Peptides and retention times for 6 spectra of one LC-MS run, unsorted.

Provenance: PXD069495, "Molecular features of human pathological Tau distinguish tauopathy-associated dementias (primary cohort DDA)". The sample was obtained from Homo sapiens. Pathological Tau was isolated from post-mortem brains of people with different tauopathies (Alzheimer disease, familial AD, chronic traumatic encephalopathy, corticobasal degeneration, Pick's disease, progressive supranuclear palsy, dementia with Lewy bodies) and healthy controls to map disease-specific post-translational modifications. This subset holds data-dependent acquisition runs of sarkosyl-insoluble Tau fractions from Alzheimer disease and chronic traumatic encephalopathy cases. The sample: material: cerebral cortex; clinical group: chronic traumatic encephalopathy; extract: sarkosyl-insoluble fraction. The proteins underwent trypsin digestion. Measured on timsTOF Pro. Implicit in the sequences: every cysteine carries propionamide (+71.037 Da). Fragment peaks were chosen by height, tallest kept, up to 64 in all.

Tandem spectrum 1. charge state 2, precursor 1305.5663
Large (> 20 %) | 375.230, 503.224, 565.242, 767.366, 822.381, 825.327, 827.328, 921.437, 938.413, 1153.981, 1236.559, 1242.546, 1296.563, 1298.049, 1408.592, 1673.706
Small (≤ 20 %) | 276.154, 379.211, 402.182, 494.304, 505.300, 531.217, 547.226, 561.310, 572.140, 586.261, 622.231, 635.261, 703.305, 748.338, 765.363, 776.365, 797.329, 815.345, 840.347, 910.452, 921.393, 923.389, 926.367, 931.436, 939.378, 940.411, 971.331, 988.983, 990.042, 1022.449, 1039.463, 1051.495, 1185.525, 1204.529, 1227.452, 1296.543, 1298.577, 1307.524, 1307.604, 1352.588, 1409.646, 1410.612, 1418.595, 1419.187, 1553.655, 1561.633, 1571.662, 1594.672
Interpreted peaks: y2 276.154, y3 375.230, y4 561.310, y6 765.363, y7 822.381, y8 921.437, y11 1236.559, y13 1408.592, y14 1571.662, b3 402.182, b4 531.217, b6 825.327, b7 938.413, b8 1039.463, y6-NH3 748.338, y14-H2O 1553.655, b7-NH3 921.393, b8-NH3 1022.449, a6 797.329, parent-H2O++ 1296.563
Top hit: VCQEMYLTYGDGEEVGGM[Oxidation]WVEK (prob. 99%)
Eluted at 71.7 min

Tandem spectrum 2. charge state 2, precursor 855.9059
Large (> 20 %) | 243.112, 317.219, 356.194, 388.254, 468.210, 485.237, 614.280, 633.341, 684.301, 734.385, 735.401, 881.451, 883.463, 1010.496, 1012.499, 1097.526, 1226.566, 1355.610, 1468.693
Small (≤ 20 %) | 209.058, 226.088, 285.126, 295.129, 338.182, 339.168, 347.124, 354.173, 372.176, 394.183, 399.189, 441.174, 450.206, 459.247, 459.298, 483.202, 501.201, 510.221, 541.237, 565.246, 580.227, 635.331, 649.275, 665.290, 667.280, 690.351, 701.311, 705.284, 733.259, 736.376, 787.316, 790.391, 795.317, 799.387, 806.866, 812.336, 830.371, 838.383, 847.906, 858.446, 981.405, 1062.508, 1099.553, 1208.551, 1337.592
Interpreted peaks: y3 317.219, y4 388.254, y5 459.298, y6 633.341, y7 734.385, y8 881.451, y9 1010.496, y10 1097.526, y11 1226.566, y12 1355.610, y13 1468.693, b2 243.112, b3 356.194, b4 485.237, b5 614.280, b6 701.311, y11-H2O 1208.551, y12-H2O 1337.592, b3-H2O 338.182, b3-NH3 339.168, b4-NH3 468.210, b7-H2O 812.336, int(LEE) 372.176
Top hit: NQLEESEFTCAAAVK (prob. 99%)
Eluted at 49.1 min

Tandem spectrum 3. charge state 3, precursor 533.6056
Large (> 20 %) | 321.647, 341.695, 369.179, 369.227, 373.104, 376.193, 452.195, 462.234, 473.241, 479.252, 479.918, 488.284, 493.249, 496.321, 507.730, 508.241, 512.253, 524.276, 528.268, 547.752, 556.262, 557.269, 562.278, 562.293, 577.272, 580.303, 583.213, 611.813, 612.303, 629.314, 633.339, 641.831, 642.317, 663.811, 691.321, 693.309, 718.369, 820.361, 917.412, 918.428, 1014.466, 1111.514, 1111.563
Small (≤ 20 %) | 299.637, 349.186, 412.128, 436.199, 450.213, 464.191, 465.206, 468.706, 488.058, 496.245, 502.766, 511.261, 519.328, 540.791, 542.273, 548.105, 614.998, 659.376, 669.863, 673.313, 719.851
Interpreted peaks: y4 562.278, y5 691.321, y6 820.361, y7 917.412, y8 1014.466, y8++ 507.730, y9 1111.514, y9++ 556.262, y12++ 718.369, y12+++ 479.252, b4 488.284, b6++ 341.695, y5-H2O 673.313, y9-NH3++ 547.752, int(PVKPP) 519.328
Top hit: YPVKPPPEEQQMR (prob. 99%)
Eluted at 28.7 min

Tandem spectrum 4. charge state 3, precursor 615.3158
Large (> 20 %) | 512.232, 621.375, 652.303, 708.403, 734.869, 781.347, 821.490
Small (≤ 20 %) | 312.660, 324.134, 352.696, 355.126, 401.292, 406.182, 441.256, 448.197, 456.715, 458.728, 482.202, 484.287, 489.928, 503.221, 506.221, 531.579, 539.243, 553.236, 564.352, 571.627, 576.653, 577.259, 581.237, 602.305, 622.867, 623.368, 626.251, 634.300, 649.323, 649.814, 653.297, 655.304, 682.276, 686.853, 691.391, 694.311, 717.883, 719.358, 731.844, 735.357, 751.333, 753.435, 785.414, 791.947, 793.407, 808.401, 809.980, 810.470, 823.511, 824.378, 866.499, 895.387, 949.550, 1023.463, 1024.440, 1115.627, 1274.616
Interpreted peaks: y3 401.292, y4 564.352, y5 621.375, y6 708.403, y7 821.490, y8 949.550, b3 324.134, b5 482.202, b6 553.236, b7 652.303, b8 781.347, b9 895.387, b9++ 448.197, b10 1023.463, b10++ 512.232, b7-H2O 634.300, b10-H2O++ 503.221
Top hit: ADHSAAVENQLSGYLLR (prob. 99%)
Eluted at 62.3 min

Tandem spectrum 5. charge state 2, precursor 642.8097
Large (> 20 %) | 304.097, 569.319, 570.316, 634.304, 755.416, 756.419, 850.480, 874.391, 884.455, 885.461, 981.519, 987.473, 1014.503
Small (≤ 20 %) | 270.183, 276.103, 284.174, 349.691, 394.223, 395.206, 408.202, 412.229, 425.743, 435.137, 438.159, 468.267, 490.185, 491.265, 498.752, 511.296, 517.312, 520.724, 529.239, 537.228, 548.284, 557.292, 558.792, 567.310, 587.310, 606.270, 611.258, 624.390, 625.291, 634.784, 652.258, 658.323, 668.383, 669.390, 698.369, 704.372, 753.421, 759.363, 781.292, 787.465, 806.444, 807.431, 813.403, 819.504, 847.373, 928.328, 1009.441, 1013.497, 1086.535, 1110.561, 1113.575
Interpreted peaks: y2 284.174, y3 412.229, y4 511.296, y5 624.390, y6 753.421, y7 850.480, y7++ 425.743, y8 981.519, y8++ 491.265, y9 1110.561, b2 304.097, b3 435.137, y3-NH3 395.206, a2 276.103, parent-NH3++ 634.304, int(PELVQ) 567.310, int(PELVQH) 704.372
Top hit: CEMPELVQHK (prob. 99%)
Likely interfering peptide: GIVEESVTGVHR/2 at m/z 641.84, with b3 270.183, y4 468.267, y5 569.319, y6 668.383, y7 755.416, y8 884.455, y9 1013.497
Eluted at 30.5 min

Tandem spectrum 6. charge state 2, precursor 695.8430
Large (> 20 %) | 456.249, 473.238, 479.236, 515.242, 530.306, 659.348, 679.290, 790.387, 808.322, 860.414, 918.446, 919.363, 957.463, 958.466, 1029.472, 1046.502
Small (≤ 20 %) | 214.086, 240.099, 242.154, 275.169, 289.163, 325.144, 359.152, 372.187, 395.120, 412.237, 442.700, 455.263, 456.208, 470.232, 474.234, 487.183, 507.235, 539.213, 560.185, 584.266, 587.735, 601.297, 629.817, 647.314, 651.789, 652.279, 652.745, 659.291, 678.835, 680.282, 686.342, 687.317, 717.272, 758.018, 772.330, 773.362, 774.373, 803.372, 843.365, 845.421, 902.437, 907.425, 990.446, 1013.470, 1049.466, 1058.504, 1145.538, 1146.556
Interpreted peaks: y2 289.163, y4 530.306, y5 659.348, y6 790.387, y7 918.446, y8 1046.502, b5 473.238, b6 601.297, y6-NH3 773.362, y8-NH3 1029.472, y8-NH3++ 515.242, b3-H2O 214.086, b5-NH3 456.208, b6-NH3 584.266, b8-H2O 843.365
Top hit: SGSIQQMEQLNR (prob. 99%)
Eluted at 35.4 min